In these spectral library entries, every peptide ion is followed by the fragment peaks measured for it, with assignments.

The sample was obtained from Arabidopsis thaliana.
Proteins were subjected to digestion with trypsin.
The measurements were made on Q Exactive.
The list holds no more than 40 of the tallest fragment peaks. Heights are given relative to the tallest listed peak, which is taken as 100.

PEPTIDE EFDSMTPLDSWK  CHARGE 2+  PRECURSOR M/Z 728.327
147.113   9 (y1)
175.119   18
183.150   9
185.092   22
201.123   17
213.087   23
229.119   17
231.113   27
249.123   38 (a2)
259.107   24 (b2-18)
272.162   10
303.177   9
328.115   11
358.161   19
374.134   13 (b3-18)
385.133   13
416.263   8
420.225   22 (y3)
433.172   11
443.157   20
461.169   15 (b4-18)
520.203   24
529.346   16
535.250   11 (y4)
548.200   10
658.388   32
682.591   9
745.388   100 (y6)
805.455   40
817.815   9
846.435   62 (y7)
906.505   85
977.468   14 (y8)
984.473   17
1064.500   19 (y9)
1070.576   47
1126.587   36
1179.524   27 (y10)
1241.616   28
1341.645   13
Match probability: 0.99

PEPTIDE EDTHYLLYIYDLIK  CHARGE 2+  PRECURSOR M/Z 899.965
147.112   40 (y1)
201.123   14 (int. DL-28)
229.118   13 (int. DL)
239.113   22 (int. TH)
260.196   33 (y2)
279.096   13 (int. YD)
373.280   20 (y3)
392.184   26 (int. IYD)
402.178   22 (int. THY)
437.174   22
455.188   32 (a4)
465.173   26 (b4-18)
483.182   61 (b4)
488.308   13 (y4)
525.336   22
555.245   17 (int. YIYD)
618.254   29 (a5)
628.236   16 (b5-18)
646.246   62 (b5)
651.369   36 (y5)
668.325   17
727.403   44 (y11^2)
759.325   52 (b6)
764.462   26 (y6)
777.927   31 (y12^2)
781.408   15
799.431   14
854.402   19 (b7-18)
872.415   53 (b7)
890.960   85 (p-18^2)
927.515   58 (y7)
1017.465   15 (b8-18)
1035.469   68 (b8)
1040.604   53 (y8)
1130.549   14 (b9-18)
1148.558   50 (b9)
1153.681   88 (y9)
1271.726   72
1316.751   100 (y10)
1452.756   26
Match probability: 0.99

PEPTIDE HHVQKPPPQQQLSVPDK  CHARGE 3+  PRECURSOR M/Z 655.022
147.113   23 (y1)
171.150   38
199.145   16
213.088   10 (int. PD)
228.136   9 (int. VQ)
237.136   11 (int. HV)
247.131   12 (a2)
258.098   20
262.140   14 (y2)
275.125   45 (b2)
356.186   19 (b3-18)
359.194   100 (y3)
374.192   9 (b3)
412.730   9 (b7^2)
502.252   10 (b4)
602.698   9
609.339   66 (y16^3)
618.834   15 (y11^2)
630.352   9 (b5)
649.666   20
667.362   51 (y12^2)
675.336   9
709.887   18 (b12^2)
734.405   9
744.398   17 (b13-18^2)
745.347   38
753.408   14 (b13^2)
775.367   9
793.938   10 (b14-18^2)
794.435   16 (b14-17^2)
802.942   29 (b14^2)
847.386   21
913.498   30 (y16^2)
946.457   9
966.428   10
975.543   10
1110.467   86
1139.612   10 (y10)
1236.649   9 (y11)
1333.711   26 (y12)
Match probability: 0.99

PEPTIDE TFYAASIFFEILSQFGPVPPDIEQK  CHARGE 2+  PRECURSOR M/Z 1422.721
288.202   2
310.137   2 (int. PPD)
386.201   2 (y3-18)
404.211   2 (y3)
423.223   2 (int. PPDI)
517.293   3 (y4)
552.259   5 (int. PPDIE)
623.282   3 (b6-18)
665.321   4
680.319   4 (int. PPDIEQ)
698.327   5
718.356   2
729.374   4 (y6)
736.363   8 (b7-18)
754.375   2 (b7)
761.448   3
808.413   10 (y7-18)
826.425   100 (y7)
883.432   4 (b8-18)
901.446   3 (b8)
976.535   3
1022.549   9 (y9)
1030.494   3 (b9-18)
1079.565   19 (y10)
1159.525   5 (b10-18)
1177.557   6 (b10)
1191.606   2
1226.633   14 (y11)
1272.619   5 (b11-18)
1290.638   5 (b11)
1298.644   3 (y23^2)
1337.667   4 (y12-17)
1354.688   4 (y12)
1441.718   18 (y13)
1536.770   3 (y14-18)
1554.802   9 (y14)
1575.813   27
1667.882   4 (y15)
1765.871   4 (b15)
1796.923   3 (y16)
Match probability: 0.99